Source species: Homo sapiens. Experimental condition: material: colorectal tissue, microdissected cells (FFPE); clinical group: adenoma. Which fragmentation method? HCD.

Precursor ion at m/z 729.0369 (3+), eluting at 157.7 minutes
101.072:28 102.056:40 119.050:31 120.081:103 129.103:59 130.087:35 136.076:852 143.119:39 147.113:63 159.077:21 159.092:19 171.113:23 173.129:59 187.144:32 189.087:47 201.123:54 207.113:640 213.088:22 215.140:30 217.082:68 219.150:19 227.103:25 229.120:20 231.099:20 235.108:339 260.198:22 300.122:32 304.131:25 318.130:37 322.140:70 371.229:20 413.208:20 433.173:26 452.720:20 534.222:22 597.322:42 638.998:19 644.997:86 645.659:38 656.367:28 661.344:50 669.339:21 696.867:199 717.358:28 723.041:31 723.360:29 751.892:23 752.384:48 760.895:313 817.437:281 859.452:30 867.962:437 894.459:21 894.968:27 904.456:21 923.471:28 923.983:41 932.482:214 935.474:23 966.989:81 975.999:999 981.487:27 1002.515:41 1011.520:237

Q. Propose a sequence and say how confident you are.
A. YASETLQAQSEEARRLLGY, probability 0.99

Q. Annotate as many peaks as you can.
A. 597.322 = y(10)^2+, 661.344 = y(11)^2+ +Q, 696.867 = y(12)^2+ +A, 760.895 = y(13)^2+ +Q, 817.437 = y(14)^2+ +L, 867.962 = y(15)^2+ +T, 932.482 = y(16)^2+ +E, 975.999 = y(17)^2+ +S, 1011.520 = y(18)^2+ +A, 235.108 = b(2) +YA, 322.140 = b(3) +S, 1002.515 = b(18)^2+, 751.892 = y(13)-18^2+, 752.384 = y(13)-17^2+, 859.452 = y(15)-17^2+, 923.471 = y(16)-18^2+, 966.989 = y(17)-18^2+, 304.131 = b(3)-18, 433.173 = b(4)-18, 534.222 = b(5)-18, 207.113 = a(2), 723.360 = precursor-17^3+, 143.119 = int(LG-28), 159.077 = int(AS), 171.113 = int(LG), 187.144 = int(TL-28), 189.087 = int(SE-28), 213.088 = int(ET-18), 215.140 = int(TL), 217.082 = int(SE), 231.099 = int(ET), 300.122 = int(SET-18), 318.130 = int(SET), 101.072 = imm Q, 102.056 = imm E, 136.076 = imm Y

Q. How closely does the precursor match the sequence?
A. Error in ppm: +3.5 (calculated m/z 729.0343).

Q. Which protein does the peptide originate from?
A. Pre-mRNA-splicing factor ISY1 homolog (ISY1, Q9ULR0), residues 267 to 285.

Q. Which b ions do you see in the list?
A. b2, b3 and b18.

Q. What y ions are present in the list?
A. y10, y11, y12, y13, y14, y15, y16, y17 and y18.